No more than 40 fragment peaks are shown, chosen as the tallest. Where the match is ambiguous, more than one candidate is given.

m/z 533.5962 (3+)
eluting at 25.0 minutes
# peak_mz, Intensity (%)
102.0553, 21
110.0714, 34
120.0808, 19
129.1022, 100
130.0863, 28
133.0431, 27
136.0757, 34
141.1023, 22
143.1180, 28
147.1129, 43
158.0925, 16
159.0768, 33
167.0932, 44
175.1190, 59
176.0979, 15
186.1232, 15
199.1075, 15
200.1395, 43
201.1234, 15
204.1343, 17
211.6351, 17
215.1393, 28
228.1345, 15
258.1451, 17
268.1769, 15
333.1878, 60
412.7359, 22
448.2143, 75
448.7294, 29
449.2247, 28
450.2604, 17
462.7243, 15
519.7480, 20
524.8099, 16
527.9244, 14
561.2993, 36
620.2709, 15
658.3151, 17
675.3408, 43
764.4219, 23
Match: [+57.0215]-HRVIGSGC[+57.0215]NLDSAR, possible, 45% / H[+57.0215]RVIGSGC[+57.0215]NLDSAR, unlikely, 25%
Assignments (first sequence): y4+ 448.2143; y3+ 333.1878; y1+ 175.1190; a1+ 167.0932; y6+ 675.3408; int NL-CO 200.1395; y5+ 561.2993; Imm-H 110.0714; int SA 159.0768; Imm-C(cam) 133.0431; b7+ 764.4219; b9++ 519.7480; b3+ 450.2604; int IGS 258.1451; y6-NH3+ 658.3151; y1-NH3+ 158.0925; b8++ 462.7243; int NL 228.1345; b2++ 176.0979; prec-NH3+++ 527.9244

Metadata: The specimen is from Equus caballus. Recorded for this sample: material: embryo (conceptus). Enzyme used for proteolysis: trypsin. MS instrument: Q Exactive HF | fragmentation: HCD.